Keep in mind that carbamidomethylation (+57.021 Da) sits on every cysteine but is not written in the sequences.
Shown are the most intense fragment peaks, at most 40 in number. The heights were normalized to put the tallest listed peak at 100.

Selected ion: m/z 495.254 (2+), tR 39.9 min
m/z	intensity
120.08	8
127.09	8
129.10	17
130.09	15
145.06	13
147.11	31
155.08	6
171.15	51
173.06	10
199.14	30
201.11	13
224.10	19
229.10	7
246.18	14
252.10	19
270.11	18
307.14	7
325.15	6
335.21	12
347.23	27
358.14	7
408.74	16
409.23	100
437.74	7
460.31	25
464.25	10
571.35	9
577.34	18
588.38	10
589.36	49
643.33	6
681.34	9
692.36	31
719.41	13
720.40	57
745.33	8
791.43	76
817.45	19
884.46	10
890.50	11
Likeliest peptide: DGPMQ[+0.9840]ITVK
Conf.: 99%
Mods: deamidation on Q5
Molecular formula: C42H72N10O15S
Calculated monoisotopic mass: 988.4899 Da
Cleavages seen: 8 of 8
Neutral mass: 988.493 Da
Residues whose order the peaks leave open: none
Peak identities: 409.23 (y7++); 720.40 (y6); 589.36 (y5); 147.11 (y1); 347.23 (y3); 460.31 (y4); 817.45 (y7); 252.10 (b3-H2O); 270.11 (b3); 129.10 (y1-H2O); 130.09 (y1-NH3); 246.18 (y2); 145.06 (a2); 201.11 (int(PM-CO)); 173.06 (b2); 571.35 (y5-H2O); 127.09 (int(GP-CO)); 229.10 (int(PM)); 437.74 (y8++); 358.14 (int(PMQ[+0.9840])); 155.08 (int(GP))

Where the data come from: Sample organism: Homo sapiens. Proteins were subjected to digestion with trypsin. These are HCD spectra.